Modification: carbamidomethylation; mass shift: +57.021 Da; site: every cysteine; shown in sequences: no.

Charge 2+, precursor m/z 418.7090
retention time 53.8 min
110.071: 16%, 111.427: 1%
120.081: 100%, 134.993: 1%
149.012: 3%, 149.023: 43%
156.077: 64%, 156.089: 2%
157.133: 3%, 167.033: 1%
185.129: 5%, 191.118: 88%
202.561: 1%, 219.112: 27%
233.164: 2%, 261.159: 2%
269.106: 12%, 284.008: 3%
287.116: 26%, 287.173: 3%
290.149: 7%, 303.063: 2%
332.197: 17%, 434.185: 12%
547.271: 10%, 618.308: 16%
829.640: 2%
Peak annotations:
156.077: y1
287.116: y2
434.185: y3
547.271: y4
618.308: y5
219.112: b2
290.149: b3
269.106: y2-18
191.118: a2
157.133: internal AL-28
185.129: internal AL
233.164: internal LF-28
261.159: internal LF
332.197: internal FAL
110.071: Imm-H
120.081: Imm-F
Candidate sequences:
* AFALFMH [0.99]
Molecular formula: C41H57N9O8S; Calculated monoisotopic mass: 835.4051 Da; Mass error: -2.0 ppm; Matched intensity: 87%; Protein's organism: Homo sapiens

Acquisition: Sample: Homo sapiens. Fragmentation used: HCD.